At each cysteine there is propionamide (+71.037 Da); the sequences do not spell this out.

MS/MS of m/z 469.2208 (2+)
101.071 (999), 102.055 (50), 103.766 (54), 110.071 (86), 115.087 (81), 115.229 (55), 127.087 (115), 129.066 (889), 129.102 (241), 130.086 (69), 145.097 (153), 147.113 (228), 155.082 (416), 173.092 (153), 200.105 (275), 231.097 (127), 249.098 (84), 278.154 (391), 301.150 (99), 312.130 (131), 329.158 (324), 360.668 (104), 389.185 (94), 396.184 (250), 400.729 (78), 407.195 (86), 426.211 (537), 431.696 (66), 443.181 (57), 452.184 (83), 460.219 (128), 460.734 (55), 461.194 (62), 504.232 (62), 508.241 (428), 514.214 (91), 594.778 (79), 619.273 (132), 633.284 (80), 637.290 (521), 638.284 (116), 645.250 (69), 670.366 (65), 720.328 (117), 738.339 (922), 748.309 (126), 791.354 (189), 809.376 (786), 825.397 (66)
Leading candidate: GAATETEMK
Confidence: 99%
Formula: C37H64N10O16S | Calculated mass: 936.4222 Da | Mass error: +5.1 ppm | Explained intensity: 76% | Bond coverage: 7 of 8 | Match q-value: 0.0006 | Precursor neutral mass: 936.427 Da | Cleavage: one end was not made by the enzyme | Order taken from the database: G1-A2
Ion assignments:
a2 101.071
y6 738.339
b2 129.066
y7 809.376
y5 637.290
y4 508.241
internal AT-H2O 155.082
y2 278.154
b3 200.105
y7-H2O^2 396.184
y1-H2O 129.102
y1 147.113
y7-H2O 791.354
internal AT 173.092
internal AT-CO 145.097
y5-H2O 619.273
parent-H2O^2 460.219
internal TE 231.097
y6-H2O 720.328
y6-H2O^2 360.668
b4 301.150
y3-H2O 389.185
y3 407.195
y1-NH3 130.086
y8-H2O^2 431.696
Imm-E 102.055

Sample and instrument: The biological material was derived from Desulfofundulus sp. TPOSR. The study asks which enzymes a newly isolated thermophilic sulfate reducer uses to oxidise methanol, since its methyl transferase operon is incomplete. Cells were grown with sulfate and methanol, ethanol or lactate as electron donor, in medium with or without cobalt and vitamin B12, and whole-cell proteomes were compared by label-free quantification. The protease used was trypsin. Fragmentation was carried out by HCD, with Orbitrap Exploris 480 as the instrument.